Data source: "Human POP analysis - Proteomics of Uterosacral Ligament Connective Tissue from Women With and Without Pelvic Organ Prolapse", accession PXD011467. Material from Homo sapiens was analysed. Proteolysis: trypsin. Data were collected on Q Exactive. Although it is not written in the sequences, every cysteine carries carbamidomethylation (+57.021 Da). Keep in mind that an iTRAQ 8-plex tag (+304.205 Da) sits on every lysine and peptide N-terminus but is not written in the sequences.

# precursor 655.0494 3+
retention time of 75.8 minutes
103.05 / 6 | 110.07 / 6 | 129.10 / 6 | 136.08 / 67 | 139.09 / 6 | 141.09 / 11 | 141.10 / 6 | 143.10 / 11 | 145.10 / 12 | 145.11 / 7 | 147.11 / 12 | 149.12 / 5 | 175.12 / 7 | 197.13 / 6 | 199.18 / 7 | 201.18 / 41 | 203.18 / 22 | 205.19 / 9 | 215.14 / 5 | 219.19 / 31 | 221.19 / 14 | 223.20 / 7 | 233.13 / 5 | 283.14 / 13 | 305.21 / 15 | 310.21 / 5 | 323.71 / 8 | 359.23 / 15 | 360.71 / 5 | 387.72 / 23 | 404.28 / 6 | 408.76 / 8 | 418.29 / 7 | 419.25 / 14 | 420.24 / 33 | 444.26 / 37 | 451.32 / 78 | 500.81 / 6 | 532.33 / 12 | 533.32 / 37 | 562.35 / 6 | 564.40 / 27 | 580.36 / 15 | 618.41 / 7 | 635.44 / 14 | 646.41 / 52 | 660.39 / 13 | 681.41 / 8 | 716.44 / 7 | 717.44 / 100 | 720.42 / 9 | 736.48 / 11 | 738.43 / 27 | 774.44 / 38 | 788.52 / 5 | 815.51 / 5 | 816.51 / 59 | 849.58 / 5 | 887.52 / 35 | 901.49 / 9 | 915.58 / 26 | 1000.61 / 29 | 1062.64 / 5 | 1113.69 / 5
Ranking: {"DLLAVVFYGTEK": "high"}
Molecular formula: C78[13C]14H147N19[15N]2O25
Precursor error: -1.2 ppm
Explained intensity: 49%
Cleavages seen: 11 of 11
Source protein: X-ray repair cross-complementing protein 6 (XRCC6, P12956)
Species: Homo sapiens
Peak labels: Imm-Y at 136.08 | intact tag at 305.21 | y4-H2O^2 at 360.71 | b1 at 420.24 | y1 at 451.32 | b2 at 533.32 | y2-H2O at 562.35 | y2 at 580.36 | a3 at 618.41 | b3 at 646.41 | y3 at 681.41 | b4 at 717.44 | y4-H2O at 720.42 | y4 at 738.43 | a5 at 788.52 | b5 at 816.51 | y5 at 901.49 | b6 at 915.58 | b7 at 1062.64